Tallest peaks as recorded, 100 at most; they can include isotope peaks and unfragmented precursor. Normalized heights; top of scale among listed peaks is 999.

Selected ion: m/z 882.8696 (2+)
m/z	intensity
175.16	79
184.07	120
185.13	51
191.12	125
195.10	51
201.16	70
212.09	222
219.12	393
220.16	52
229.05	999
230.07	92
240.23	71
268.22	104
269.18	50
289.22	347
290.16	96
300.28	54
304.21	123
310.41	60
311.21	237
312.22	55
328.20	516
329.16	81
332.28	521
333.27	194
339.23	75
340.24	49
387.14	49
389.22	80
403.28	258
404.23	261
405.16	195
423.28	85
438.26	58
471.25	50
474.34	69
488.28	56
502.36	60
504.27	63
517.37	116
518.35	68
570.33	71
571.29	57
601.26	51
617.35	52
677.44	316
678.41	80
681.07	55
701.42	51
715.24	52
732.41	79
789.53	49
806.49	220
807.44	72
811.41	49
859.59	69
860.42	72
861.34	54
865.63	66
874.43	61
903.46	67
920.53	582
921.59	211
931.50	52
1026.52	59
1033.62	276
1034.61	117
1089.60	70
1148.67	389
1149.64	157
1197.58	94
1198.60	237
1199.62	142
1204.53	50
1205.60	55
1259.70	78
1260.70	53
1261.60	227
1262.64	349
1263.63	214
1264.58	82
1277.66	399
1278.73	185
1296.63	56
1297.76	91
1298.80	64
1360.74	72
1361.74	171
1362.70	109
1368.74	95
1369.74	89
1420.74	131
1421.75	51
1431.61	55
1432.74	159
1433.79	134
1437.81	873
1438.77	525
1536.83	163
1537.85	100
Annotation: 175.16 -> y1 +R | 289.22 -> y2 +N | 404.23 -> y3 +D | 517.37 -> y4 +L | 677.44 -> y5 +C(cam) | 806.49 -> y6 +E | 920.53 -> y7 +N | 1033.62 -> y8 +I | 1148.67 -> y9 +D | 1277.66 -> y10 +E | 1437.81 -> y11 +C(cam) | 1536.83 -> y12 +V | 229.05 -> b2 +NN | 328.20 -> b3 +V | 488.28 -> b4 +C(cam) | 617.35 -> b5 +E | 732.41 -> b6 +D | 1361.74 -> b11 | 789.53 -> y6-NH3 | 903.46 -> y7-NH3 | 1259.70 -> y10-H2O | 1420.74 -> y11-NH3 | 212.09 -> b2-NH3 | 310.41 -> b3-H2O | 311.21 -> b3-NH3 | 471.25 -> b4-NH3 | 201.16 -> a2 | 300.28 -> a3 | 931.50 -> a8 | 678.41 -> y5 13C | 807.44 -> y6 13C | 921.59 -> y7 13C | 1034.61 -> y8 13C | 1149.64 -> y9 13C | 1278.73 -> y10 13C | 1362.70 -> b11 13C | 1421.75 -> y11-NH3 13C | 1438.77 -> y11 13C | 1537.85 -> y12 13C
Leading candidate: NNVC(cam)EDINEC(cam)LDNR - confident
PTMs: carbamidomethylation on C4 and carbamidomethylation on C10 | Molecular formula: C67H109N23O29S2 | Theoretical neutral mass: 1763.7203 Da | Error: +2.5 ppm | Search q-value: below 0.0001 | Taxon: Toxoplasma gondii | Neutral mass: 1763.725 Da

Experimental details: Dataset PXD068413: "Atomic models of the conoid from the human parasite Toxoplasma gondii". Sample source (organism): Toxoplasma gondii. Protein cleavage by trypsin. The instrument used was Orbitrap Eclipse. Fragments were measured at unit resolution, so match them within 0.5 m/z.